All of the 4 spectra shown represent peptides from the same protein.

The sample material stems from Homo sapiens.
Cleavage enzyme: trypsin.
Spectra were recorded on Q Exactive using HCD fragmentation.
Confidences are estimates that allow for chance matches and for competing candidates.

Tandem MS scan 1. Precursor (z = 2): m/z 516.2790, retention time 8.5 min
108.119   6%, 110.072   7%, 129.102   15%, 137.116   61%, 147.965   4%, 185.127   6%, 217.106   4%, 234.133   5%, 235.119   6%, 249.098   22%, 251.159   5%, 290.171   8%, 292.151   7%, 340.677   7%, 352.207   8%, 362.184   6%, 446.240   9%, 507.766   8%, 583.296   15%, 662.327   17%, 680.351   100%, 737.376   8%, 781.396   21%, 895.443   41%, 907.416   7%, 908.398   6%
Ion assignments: 185.127 is y1 +R[Label:13C(6)15N(4)]; 446.240 is y3 +FN; 583.296 is y4 +H; 292.151 is y4 2+; 680.351 is y5 +P; 340.677 is y5 2+; 781.396 is y6 +T; 895.443 is y7 +N; 251.159 is b2 +K[Label:13C(6)15N(2)]N; 352.207 is b3 +T; 234.133 is b2-NH3; 507.766 is p-NH3 2+; 235.119 is internal PH; 110.072 is imm(H)
Call: K[Label:13C(6)15N(2)]NTPHFNR[Label:13C(6)15N(4)], confident

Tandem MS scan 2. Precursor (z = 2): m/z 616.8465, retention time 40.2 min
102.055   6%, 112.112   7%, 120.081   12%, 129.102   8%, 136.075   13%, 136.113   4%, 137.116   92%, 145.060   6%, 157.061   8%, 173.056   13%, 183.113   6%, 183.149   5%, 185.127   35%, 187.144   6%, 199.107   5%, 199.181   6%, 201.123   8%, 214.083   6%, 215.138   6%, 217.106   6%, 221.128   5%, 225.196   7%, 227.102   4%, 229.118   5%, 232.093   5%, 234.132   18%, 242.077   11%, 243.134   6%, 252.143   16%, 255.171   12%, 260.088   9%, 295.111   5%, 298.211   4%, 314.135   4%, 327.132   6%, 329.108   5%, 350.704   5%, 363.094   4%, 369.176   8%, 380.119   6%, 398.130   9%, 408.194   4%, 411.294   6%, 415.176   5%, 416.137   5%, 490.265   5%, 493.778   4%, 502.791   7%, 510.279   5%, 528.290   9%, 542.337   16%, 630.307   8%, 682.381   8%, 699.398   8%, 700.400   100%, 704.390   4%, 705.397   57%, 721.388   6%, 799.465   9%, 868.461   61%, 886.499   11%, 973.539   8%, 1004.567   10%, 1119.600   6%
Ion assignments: 185.127 is y1 +R[Label:13C(6)15N(4)]; 298.211 is y2 +I; 411.294 is y3 +L; 542.337 is y4 +M; 705.397 is y5 +Y; 868.461 is y6 +Y; 1004.567 is y7 +K[Label:13C(6)15N(2)]; 502.791 is y7 2+; 1119.600 is y8 +D; 229.118 is b2 +LD; 528.290 is b4 +K[Label:13C(6)15N(2)]Y; 510.279 is b4-H2O; 201.123 is a2; 408.194 is internal YML; 136.075 is imm(Y)
Call: LDK[Label:13C(6)15N(2)]YYMLIR[Label:13C(6)15N(4)], confident

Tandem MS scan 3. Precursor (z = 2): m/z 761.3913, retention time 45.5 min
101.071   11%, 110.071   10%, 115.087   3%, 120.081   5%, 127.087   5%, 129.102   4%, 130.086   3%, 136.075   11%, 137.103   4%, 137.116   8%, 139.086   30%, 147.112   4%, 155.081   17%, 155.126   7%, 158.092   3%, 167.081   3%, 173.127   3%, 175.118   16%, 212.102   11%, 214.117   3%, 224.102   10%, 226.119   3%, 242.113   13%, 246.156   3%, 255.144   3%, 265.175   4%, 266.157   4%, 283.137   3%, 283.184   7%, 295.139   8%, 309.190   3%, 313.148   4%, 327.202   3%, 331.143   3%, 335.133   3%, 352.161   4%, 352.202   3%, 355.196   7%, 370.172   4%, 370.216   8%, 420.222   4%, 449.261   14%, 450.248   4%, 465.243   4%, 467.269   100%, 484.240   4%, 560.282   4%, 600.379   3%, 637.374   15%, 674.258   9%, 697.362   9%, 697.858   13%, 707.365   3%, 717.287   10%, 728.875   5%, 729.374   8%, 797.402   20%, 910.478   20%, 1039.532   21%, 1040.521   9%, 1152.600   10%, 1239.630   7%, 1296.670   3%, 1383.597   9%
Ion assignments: 155.126 is y1 +K[Label:13C(6)15N(2)]; 283.184 is y2 +Q; 370.216 is y3 +S; 467.269 is y4 +P; 637.374 is y6 +GL; 797.402 is y7 +C[Carbamidomethyl]; 910.478 is y8 +L; 1039.532 is y9 +E; 1152.600 is y10 +L; 1239.630 is y11 +S; 1296.670 is y12 +G; 697.362 is y13 2+ +P; 226.119 is b3 +AGP; 283.137 is b4 +G; 370.172 is b5 +S; 137.116 is y1-H2O; 265.175 is y2-H2O; 266.157 is y2-NH3; 352.202 is y3-H2O; 449.261 is y4-H2O; 450.248 is y4-NH3; 352.161 is b5-H2O; 465.243 is b6-H2O; 707.365 is b8-H2O; 101.071 is a2; 255.144 is a4; 127.087 is internal GP-CO; 155.081 is internal GP; 212.102 is internal GPG; 224.102 is internal PGS-H2O; 242.113 is internal PGS; 295.139 is internal PSQ-H2O; 313.148 is internal PSQ; 331.143 is internal LC[Carbamidomethyl]G; 355.196 is internal PGSL; 484.240 is internal PGSLE; 697.858 is y13 2+ 13C
Call: AGPGSLELC[Carbamidomethyl]GLPSQK[Label:13C(6)15N(2)], confident

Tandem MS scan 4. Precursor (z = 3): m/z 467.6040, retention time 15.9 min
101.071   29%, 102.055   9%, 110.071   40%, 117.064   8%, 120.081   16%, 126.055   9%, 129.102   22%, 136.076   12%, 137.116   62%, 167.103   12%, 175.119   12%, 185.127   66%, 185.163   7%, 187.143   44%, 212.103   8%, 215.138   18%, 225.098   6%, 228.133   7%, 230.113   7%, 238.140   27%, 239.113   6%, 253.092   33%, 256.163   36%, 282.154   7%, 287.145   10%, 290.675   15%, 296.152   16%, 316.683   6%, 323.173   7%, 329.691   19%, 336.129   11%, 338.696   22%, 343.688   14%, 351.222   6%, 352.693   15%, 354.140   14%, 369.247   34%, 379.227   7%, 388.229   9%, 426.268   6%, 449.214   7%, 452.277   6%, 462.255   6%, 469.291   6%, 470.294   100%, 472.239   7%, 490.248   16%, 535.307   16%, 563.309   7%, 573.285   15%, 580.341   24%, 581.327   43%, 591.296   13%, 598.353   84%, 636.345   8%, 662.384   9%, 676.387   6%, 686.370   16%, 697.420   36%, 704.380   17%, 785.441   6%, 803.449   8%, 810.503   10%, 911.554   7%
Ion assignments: 185.127 is y1 +R[Label:13C(6)15N(4)]; 256.163 is y2 +A; 369.247 is y3 +I; 470.294 is y4 +T; 598.353 is y5 +Q; 697.420 is y6 +V; 810.503 is y7 +L; 911.554 is y8 +T; 490.248 is b4; 591.296 is b5 +T; 296.152 is b5 2+; 704.380 is b6 +L; 352.693 is b6 2+; 803.449 is b7 +V; 580.341 is y5-H2O; 581.327 is y5-NH3; 290.675 is y5-H2O 2+; 472.239 is b4-H2O; 573.285 is b5-H2O; 287.145 is b5-H2O 2+; 686.370 is b6-H2O; 343.688 is b6-H2O 2+; 785.441 is b7-H2O; 462.255 is a4; 676.387 is a6; 187.143 is internal TL-CO; 212.103 is internal QT-H2O; 215.138 is internal TL; 225.098 is internal DH-CO; 228.133 is internal VQ; 230.113 is internal QT; 239.113 is internal HT; 253.092 is internal DH; 336.129 is internal DHT-H2O; 354.140 is internal DHT; 101.071 is imm(Q); 110.071 is imm(H)
Call: TK[Label:13C(6)15N(2)]DHTLVQTIAR[Label:13C(6)15N(4)], confident

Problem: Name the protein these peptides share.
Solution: Ribosomal RNA processing protein 1 homolog B (RRP1B, Q14684).

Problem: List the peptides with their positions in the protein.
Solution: LDKYYMLIR (114-122), TKDHTLVQTIAR (203-214), KNTPHFNR (314-321), AGPGSLELCGLPSQK (575-589).

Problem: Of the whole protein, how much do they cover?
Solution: 44 of 758 amino acid residues (6%).